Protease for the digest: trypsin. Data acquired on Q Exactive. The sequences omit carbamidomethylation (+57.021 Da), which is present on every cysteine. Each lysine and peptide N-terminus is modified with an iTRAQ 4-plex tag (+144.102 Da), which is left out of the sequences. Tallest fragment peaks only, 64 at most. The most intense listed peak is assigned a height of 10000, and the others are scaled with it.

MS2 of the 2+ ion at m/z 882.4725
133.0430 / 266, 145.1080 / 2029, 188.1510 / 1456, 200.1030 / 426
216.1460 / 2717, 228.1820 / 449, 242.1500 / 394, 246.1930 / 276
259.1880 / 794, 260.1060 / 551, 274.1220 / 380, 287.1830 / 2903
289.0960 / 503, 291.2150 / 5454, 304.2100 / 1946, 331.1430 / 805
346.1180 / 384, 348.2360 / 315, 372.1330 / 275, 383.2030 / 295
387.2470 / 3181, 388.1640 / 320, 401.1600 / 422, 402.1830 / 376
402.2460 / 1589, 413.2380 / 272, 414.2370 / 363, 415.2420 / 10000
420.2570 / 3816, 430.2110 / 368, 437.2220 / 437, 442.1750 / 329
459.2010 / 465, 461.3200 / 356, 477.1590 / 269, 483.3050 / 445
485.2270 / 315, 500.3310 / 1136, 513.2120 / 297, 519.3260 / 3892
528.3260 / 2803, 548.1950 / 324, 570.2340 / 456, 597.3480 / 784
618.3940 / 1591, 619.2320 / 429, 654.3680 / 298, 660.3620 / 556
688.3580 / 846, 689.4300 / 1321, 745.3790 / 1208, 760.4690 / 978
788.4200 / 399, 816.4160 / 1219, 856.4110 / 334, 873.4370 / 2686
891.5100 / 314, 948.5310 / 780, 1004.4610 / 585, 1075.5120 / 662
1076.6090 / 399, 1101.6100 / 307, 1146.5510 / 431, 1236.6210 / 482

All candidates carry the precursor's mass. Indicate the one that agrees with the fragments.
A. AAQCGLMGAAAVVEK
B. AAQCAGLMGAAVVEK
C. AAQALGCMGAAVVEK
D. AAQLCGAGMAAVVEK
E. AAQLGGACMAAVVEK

Answer: D

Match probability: 99%
Assigned peaks: [(133.04, "imm C(cam)"), (145.11, "cleaved tag"), (188.15, "a1"), (200.10, "int. AQ"), (216.15, "b1"), (242.15, "int. QL"), (259.19, "a2"), (260.11, "int. AGM"), (274.12, "int. LC"), (287.18, "b2"), (289.10, "int. CGA"), (291.22, "y1"), (331.14, "int. LCG"), (346.12, "int. CGAG"), (387.25, "a3"), (402.18, "int. QLC"), (402.25, "y2-H2O"), (415.24, "b3"), (420.26, "y2"), (459.20, "int. QLCG"), (500.33, "a4"), (519.33, "y3"), (528.33, "b4"), (618.39, "y4"), (660.36, "a5"), (688.36, "b5"), (689.43, "y5"), (745.38, "b6"), (760.47, "y6"), (788.42, "a7"), (816.42, "b7"), (856.41, "b8-NH3"), (873.44, "b8"), (891.51, "y7"), (948.53, "y8"), (1075.51, "b10"), (1146.55, "b11"), (1236.62, "y11")]